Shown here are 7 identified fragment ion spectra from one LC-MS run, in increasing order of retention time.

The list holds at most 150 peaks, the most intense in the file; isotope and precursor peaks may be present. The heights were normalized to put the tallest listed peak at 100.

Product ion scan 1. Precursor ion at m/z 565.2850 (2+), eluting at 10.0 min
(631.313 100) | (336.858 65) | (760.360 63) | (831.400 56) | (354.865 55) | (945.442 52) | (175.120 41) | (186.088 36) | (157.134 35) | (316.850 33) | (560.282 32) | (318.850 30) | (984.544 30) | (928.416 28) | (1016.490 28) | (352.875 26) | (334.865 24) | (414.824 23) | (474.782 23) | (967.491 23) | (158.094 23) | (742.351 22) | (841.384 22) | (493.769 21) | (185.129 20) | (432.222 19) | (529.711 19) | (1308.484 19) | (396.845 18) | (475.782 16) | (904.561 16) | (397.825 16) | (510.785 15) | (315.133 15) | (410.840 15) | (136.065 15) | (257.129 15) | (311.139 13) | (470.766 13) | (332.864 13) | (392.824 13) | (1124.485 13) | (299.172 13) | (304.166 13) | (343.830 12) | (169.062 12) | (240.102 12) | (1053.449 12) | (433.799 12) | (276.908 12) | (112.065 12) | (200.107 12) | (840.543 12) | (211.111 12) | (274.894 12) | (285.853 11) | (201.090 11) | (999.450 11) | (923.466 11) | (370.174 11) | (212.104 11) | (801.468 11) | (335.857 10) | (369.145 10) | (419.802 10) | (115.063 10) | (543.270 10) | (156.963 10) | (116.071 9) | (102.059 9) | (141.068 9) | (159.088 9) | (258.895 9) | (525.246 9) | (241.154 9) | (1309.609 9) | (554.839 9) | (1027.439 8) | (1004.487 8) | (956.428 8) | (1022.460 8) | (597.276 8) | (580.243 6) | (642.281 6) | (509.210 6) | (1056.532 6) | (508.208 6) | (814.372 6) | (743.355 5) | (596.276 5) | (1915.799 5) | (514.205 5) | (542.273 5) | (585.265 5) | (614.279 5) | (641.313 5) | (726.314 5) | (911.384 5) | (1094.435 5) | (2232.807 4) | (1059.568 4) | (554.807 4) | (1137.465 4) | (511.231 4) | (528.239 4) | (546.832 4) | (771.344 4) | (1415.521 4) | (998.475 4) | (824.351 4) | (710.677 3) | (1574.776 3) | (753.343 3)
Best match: LANAEAQQER
How sure: very high, 99%
Fragment matches: 631.313 y5, 760.360 y6, 831.400 y7, 945.442 y8, 175.120 y1, 157.134 a2, 560.282 y4, 928.416 y8-NH3, 158.094 y1-NH3, 742.351 y6-H2O, 185.129 b2, 432.222 y3, 315.133 internal NAE, 299.172 b3, 304.166 y2, 999.450 y9-NH3, 814.372 y7-NH3, 743.355 y6-H2O+i, 542.273 y4-H2O, 998.475 y9-H2O

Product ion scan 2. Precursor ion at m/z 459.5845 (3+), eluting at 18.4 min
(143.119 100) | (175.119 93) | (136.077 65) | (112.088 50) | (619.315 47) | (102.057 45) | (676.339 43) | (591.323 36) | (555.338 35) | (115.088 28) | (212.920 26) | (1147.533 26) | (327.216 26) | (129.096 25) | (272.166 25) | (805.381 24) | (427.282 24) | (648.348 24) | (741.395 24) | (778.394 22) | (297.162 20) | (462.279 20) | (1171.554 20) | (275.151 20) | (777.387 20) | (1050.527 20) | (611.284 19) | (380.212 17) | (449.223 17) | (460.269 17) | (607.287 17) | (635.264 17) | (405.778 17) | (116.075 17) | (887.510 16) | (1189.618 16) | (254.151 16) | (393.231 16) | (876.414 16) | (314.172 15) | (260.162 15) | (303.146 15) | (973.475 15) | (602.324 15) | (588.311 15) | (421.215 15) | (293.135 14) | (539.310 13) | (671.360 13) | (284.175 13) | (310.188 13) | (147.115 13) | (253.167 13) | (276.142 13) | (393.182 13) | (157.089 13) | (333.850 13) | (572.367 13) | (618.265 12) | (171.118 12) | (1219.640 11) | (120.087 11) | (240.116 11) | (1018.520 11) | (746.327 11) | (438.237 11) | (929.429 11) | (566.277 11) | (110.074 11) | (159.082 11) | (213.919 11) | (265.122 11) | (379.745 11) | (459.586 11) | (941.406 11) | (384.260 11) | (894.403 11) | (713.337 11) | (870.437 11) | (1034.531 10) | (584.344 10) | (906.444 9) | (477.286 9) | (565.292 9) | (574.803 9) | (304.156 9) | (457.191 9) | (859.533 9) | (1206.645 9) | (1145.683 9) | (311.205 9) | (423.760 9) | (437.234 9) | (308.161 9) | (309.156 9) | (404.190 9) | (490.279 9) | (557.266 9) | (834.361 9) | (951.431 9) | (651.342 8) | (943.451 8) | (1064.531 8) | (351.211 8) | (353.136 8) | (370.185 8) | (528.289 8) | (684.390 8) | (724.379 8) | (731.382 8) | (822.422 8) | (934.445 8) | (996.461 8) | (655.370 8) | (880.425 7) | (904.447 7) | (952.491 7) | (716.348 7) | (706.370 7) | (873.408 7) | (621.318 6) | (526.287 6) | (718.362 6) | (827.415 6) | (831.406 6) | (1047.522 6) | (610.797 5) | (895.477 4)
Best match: GIRYEGEQIRR
How sure: very high, 99%
Fragment matches: 143.119 a2, 175.119 y1, 136.077 Y immonium, 112.088 R-NH3 immonium, 619.315 b5, 102.057 E immonium, 676.339 b6, 591.323 a5, 555.338 y4-NH3, 327.216 b3, 805.381 b7, 427.282 y3-NH3, 648.348 a6, 741.395 y6-NH3, 777.387 a7, 1050.527 y8, 1189.618 y9-NH3, 310.188 b3-NH3, 572.367 y4, 459.586 p^3, 870.437 y7-NH3, 1206.645 y9, 490.279 b4, 351.211 y5^2, 684.390 y5-NH3

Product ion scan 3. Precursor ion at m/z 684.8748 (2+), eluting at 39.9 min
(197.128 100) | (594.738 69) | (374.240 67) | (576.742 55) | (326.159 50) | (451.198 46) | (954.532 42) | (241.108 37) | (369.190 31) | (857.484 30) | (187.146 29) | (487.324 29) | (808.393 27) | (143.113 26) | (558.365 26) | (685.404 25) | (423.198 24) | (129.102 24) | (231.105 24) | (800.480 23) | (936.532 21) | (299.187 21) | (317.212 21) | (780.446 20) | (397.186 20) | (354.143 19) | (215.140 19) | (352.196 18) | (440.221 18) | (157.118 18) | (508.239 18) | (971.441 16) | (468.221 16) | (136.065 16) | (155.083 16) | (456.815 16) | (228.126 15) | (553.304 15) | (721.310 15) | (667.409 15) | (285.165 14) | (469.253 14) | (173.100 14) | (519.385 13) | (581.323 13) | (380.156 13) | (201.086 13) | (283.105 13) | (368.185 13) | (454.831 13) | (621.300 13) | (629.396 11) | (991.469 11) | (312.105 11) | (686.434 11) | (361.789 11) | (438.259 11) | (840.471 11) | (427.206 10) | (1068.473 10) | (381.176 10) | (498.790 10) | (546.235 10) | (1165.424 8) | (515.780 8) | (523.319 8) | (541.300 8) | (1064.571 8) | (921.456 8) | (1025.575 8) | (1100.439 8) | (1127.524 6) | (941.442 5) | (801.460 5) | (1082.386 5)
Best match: LTEAPGNGAAIGGLK
How sure: very high, 99%
Fragment matches: 197.128 b2-H2O, 374.240 y4, 954.532 y11, 857.484 y10, 187.146 a2, 487.324 y5, 558.365 y6, 129.102 y1-H2O, 397.186 internal PGNGA, 215.140 b2, 468.221 internal PGNGAA, 469.253 y11-NH3^2, 629.396 y7, 1025.575 y12

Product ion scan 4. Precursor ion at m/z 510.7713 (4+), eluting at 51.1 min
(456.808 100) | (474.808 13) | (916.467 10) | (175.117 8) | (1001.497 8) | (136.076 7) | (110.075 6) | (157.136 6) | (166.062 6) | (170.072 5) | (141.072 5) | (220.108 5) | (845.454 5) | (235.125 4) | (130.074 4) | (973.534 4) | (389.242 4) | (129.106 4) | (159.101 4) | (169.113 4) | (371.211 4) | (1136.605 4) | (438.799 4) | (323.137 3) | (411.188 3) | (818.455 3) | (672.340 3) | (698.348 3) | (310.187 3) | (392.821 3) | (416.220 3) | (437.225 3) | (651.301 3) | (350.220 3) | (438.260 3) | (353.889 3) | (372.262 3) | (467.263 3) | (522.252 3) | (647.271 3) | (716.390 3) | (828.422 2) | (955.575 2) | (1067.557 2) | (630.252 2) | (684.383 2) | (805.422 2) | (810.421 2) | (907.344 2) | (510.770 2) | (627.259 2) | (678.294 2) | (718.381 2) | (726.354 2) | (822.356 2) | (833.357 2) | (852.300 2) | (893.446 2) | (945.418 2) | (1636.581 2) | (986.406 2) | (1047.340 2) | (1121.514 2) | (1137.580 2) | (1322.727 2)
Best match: AIVHPAEWYKENNVTLR
How sure: high, 90%
Fragment matches: 175.117 y1, 136.076 Y immonium, 157.136 a2, 845.454 y7, 973.534 y8, 389.242 y3, 1136.605 y9, 716.390 y6, 828.422 y7-NH3, 810.421 y13^2, 510.770 p^4, 718.381 b7, 726.354 y11^2

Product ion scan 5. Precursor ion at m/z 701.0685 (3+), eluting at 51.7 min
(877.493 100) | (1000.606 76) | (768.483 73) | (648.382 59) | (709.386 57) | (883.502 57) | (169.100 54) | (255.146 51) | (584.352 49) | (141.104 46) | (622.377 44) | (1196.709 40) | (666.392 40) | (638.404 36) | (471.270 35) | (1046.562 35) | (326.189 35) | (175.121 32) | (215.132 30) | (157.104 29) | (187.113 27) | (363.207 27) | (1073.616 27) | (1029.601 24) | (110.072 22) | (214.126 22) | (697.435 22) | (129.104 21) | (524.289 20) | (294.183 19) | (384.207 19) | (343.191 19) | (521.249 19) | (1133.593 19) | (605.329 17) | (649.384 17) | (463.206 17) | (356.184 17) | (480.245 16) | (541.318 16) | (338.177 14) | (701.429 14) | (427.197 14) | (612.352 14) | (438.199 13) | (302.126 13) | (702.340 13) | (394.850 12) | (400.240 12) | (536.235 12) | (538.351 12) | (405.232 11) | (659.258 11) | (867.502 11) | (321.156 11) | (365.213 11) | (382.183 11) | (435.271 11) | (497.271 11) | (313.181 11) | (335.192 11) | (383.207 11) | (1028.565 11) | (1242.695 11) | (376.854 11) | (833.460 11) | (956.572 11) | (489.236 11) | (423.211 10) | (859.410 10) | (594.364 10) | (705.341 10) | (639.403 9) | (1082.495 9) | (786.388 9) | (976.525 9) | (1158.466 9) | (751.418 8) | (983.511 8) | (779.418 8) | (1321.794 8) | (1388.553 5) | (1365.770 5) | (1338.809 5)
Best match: RTPPLTPPPAPVPAPAPTPAR
How sure: high, 90%
Fragment matches: 877.493 y9, 648.382 b6-H2O, 709.386 y7, 169.100 b3-H2O^2, 666.392 b6, 638.404 a6, 326.189 y3-NH3, 175.121 y1, 363.207 internal PPPA, 1073.616 y11, 524.289 y5-NH3, 294.183 internal PVP, 649.384 b6-H2O+i, 541.318 y5, 338.177 b3-NH3, 612.352 y6, 639.403 a6+i, 1321.794 b13
Looks chimeric with: GGGPSYDAILAQPR (2+, m/z 701.36): 471.270 y4, 584.352 y5, 697.435 y6, 883.502 y8, 1046.562 y9, 1133.593 y10

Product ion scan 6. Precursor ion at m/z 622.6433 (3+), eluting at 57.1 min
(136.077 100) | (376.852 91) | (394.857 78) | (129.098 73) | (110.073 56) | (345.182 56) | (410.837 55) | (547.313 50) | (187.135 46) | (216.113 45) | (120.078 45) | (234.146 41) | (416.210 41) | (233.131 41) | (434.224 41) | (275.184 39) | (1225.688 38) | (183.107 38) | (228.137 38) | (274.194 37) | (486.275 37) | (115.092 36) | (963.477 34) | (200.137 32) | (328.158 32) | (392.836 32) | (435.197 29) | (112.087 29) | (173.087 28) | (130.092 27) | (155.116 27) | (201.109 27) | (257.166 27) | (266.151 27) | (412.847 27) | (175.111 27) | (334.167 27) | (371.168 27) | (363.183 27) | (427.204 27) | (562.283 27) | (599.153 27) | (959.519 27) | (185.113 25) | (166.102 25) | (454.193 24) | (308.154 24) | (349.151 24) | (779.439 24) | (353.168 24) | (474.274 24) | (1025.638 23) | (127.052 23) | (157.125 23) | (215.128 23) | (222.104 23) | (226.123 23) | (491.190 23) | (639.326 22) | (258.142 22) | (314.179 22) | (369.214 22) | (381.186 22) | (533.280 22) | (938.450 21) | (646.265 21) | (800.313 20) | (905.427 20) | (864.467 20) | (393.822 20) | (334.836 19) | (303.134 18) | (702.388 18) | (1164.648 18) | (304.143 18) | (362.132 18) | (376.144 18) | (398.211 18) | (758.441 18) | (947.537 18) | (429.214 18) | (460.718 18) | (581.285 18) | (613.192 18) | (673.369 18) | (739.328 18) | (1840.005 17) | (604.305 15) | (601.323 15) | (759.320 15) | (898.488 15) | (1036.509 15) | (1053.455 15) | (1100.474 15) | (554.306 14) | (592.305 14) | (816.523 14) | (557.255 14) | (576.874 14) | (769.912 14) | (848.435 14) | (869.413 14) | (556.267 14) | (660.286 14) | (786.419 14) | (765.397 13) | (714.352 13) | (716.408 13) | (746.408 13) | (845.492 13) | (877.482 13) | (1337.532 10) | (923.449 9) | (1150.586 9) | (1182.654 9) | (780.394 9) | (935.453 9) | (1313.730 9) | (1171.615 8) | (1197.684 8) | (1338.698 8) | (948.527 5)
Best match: ISTNINPYDDSVIAESK
How sure: high, 90%
Fragment matches: 136.077 Y immonium, 345.182 y3-H2O, 547.313 y5, 234.146 y2, 416.210 b4, 434.224 y4, 963.477 y9, 363.183 y3, 398.211 b4-H2O, 848.435 y8

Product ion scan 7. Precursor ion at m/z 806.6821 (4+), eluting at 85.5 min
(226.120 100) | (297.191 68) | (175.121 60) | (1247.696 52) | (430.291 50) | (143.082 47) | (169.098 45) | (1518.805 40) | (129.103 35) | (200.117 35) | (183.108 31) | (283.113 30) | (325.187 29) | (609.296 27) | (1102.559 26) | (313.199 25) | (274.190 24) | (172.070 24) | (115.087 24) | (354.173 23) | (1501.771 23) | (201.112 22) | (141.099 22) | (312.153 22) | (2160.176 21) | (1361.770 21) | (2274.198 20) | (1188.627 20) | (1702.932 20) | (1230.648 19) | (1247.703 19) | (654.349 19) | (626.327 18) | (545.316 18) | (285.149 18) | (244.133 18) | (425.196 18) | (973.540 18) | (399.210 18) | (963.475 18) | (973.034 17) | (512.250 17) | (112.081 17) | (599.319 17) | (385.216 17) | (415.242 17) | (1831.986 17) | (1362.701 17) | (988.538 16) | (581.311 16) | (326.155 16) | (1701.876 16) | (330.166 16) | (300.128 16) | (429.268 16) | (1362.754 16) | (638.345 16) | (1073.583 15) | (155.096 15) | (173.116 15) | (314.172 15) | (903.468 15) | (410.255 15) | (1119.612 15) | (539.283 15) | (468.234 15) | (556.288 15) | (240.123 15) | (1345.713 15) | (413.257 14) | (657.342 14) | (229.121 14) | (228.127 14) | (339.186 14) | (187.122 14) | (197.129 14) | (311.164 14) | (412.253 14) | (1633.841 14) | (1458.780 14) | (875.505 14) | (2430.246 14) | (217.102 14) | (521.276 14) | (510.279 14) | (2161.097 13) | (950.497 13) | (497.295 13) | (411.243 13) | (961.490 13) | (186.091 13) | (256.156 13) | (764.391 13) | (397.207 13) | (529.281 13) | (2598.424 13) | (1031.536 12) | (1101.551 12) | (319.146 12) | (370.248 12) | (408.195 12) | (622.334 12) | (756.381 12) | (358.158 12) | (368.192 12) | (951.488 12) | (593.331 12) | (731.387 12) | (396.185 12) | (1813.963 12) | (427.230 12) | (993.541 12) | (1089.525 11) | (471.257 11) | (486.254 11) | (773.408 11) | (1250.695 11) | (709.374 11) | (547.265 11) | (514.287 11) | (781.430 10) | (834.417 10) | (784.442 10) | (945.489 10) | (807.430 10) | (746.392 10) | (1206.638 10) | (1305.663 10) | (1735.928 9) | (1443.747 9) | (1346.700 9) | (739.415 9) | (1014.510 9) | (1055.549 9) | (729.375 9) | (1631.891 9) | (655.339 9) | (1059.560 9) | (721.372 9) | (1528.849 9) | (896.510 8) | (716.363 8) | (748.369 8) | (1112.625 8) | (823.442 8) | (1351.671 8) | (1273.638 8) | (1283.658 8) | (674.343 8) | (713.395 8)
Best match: AAAQGNLPAGVLTDLEALGVDKAQFVEDVRR
How sure: high, 90%
Fragment matches: 226.120 internal PAG, 175.121 y1, 1247.696 y10, 430.291 y3, 143.082 b2, 1518.805 y13, 325.187 internal NLP, 609.296 b7-NH3, 1102.559 y9-NH3, 115.087 a2, 1501.771 y13-NH3, 2274.198 y20, 1702.932 y15, 1230.648 y10-NH3, 626.327 b7, 545.316 y4, 973.540 y17^2+i, 973.034 y17^2, 1831.986 y16, 1362.701 y11, 330.166 internal LTD, 314.172 internal LEA, 903.468 y7-NH3, 1119.612 y9, 1345.713 y11-NH3, 413.257 y3-NH3, 657.342 y5-NH3, 2161.097 y19, 950.497 b11, 2598.424 y24, 1031.536 y8-NH3, 731.387 y12^2, 1813.963 y16-H2O, 834.417 b10-NH3, 1206.638 y22-H2O^2, 1443.747 y12-H2O, 1631.891 y14

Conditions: Sample from Corynebacterium glutamicum ATCC 13032. Cells disrupted by bead beating; soluble proteins digested in solution with trypsin; ultrafiltered through a 10 kDa filter; nanoLC-MS/MS shotgun (DDA) and SWATH-MS on a TripleTOF 6600. The digest was prepared with trypsin. Spectrometer: TripleTOF 6600.